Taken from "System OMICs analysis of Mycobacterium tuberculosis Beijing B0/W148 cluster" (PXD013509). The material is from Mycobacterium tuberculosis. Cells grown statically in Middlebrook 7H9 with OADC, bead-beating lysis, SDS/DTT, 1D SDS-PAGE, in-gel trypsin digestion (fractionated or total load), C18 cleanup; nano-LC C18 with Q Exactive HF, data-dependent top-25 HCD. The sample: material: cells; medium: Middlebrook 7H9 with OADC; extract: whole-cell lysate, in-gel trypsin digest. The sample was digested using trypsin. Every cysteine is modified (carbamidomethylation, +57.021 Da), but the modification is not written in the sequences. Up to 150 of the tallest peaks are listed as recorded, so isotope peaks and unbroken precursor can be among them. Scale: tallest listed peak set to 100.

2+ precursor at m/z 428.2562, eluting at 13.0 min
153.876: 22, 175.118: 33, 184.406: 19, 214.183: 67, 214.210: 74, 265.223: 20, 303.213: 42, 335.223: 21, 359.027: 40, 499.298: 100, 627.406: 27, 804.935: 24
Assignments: y1 +R (175.118), y5 (499.298), y6 +K (627.406)
Interpretation: IDKPGVAR 0.90
Precursor mass error: +0.5 ppm | Intensity explained: 33% | Bond coverage: 3 of 7 | Measured neutral mass: 854.498 Da